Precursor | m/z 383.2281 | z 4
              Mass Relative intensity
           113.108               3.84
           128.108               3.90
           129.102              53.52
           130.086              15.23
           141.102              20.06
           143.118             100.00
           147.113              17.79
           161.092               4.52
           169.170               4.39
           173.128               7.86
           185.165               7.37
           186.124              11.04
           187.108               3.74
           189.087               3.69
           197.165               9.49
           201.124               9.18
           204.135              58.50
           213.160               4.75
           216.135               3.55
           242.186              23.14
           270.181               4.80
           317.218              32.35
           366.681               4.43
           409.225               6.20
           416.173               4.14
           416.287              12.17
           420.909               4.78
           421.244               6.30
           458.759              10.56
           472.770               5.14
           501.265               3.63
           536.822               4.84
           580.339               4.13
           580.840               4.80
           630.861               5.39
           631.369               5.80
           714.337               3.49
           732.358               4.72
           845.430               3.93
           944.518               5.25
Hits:
* (+57.02)-LVTSKGDKDIVIGK | 0.70
* something else | 0.30
Neutral mass: 1528.883 Da
Annotated peaks: y(1)-H2O at 129.102 | y(1)-NH3 at 130.086 | a(1) at 143.118 | y(1) at 147.113 | TS-CO internal at 161.092 | VT-CO internal at 173.128 | IV-CO internal at 185.165 | y(2)-H2O at 186.124 | y(2)-NH3 at 187.108 | TS internal at 189.087 | VT internal at 201.124 | y(2) at 204.135 | IV internal at 213.160 | SK internal at 216.135 | a(2) at 242.186 | b(2) at 270.181 | y(3) at 317.218 | y(4) at 416.287 | y(12)+++ at 420.909 | y(12)+++ isotope at 421.244 | y(9)++ at 472.770 | b(9)++ at 501.265 | y(10)++ at 536.822 | y(11)++ at 580.339 | y(11)++ isotope at 580.840 | y(12)++ at 630.861

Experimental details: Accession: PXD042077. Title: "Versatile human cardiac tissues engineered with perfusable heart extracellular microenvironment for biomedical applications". The sample was prepared from Sus scrofa domesticus. Sample conditions: material: decellularized heart extracellular matrix hydrogel. Protease used: trypsin. The peptide ions were fragmented by HCD; the mass spectrometer was Q Exactive HF.